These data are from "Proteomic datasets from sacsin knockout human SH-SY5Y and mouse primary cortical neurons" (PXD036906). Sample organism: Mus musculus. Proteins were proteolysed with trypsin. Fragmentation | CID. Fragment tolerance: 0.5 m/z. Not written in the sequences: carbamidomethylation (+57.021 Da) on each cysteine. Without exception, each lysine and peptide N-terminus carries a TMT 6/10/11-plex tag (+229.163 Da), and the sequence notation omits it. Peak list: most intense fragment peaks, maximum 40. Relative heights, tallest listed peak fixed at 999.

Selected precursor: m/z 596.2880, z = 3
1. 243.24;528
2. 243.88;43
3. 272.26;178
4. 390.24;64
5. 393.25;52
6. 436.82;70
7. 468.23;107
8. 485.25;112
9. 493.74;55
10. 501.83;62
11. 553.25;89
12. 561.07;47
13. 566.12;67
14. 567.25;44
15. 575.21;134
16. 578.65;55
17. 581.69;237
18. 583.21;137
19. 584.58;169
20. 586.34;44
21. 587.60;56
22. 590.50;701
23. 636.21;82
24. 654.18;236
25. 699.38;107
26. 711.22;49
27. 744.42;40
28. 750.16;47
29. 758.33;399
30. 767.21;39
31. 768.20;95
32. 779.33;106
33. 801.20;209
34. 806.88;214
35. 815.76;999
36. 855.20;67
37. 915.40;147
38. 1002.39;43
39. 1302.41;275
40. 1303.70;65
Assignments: y2 (272.26); y4 (485.25); y4++ (243.24); y7++ (393.25); y8++ (436.82); y9++ (493.74); y12++ (699.38); b1 (390.24); b2 (553.25); b3 (654.18); b4 (801.20); b5 (915.40); b6 (1002.39); b6++ (501.83); b9 (1302.41); b11++ (758.33); b12++ (806.88); y4-NH3 (468.23); y5-NH3 (583.21); y6-NH3 (711.22); b3-H2O (636.21); prec-H2O+++ (590.50)
First choice: CYTFNSGQDGRPR (99%)
Monoisotopic mass: 1785.8420 Da | Precursor mass error: +0.1 ppm | Explained intensity: 62% | Organism: Mus musculus | Observed mass: 1785.842 Da